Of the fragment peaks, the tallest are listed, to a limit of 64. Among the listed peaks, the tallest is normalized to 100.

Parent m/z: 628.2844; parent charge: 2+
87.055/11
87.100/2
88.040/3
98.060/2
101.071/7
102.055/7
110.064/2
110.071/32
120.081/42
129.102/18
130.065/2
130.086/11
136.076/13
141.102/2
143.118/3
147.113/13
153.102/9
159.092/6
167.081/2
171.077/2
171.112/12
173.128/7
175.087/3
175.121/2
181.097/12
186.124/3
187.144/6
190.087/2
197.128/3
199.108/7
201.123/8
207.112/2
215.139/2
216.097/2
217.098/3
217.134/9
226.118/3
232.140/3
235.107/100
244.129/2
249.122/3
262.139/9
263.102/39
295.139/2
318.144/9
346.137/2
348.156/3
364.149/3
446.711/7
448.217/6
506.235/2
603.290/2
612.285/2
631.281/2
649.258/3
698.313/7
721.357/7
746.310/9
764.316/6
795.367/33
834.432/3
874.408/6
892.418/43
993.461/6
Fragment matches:
ion	m/z
a1	88.040
immonium F	120.081
y1-H2O	129.102
y1-NH3	130.086
immonium Y	136.076
y1	147.113
immonium W	159.092
int(TP-CO)	171.112
int(TP-H2O)	181.097
int(TP)	199.108
a2	235.107
y2-H2O	244.129
int(FT)	249.122
y2	262.139
b2	263.102
b3-H2O	346.137
int(PSY)	348.156
b3	364.149
y7++	446.711
y3	448.217
int(PPSYW)	631.281
int(PSYWD)	649.258
y5	698.313
int(PPSYWD)	746.310
y6	795.367
y7-H2O	874.408
y7	892.418
y8	993.461
Top candidate: DFTPPSYWDK
How sure: 99%
Lower-ranked matches: n/a
Elemental formula: C60H78N12O18 | Calculated monoisotopic mass: 1254.5557 Da | Intensity explained: 71% | Backbone bonds with an ion: 7 of 9 | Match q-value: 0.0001 | Order not fixed by the main ion series: D1-F2, S6-Y7

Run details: Sample details: organism: Helicobacter pylori. Enzyme used for proteolysis: trypsin.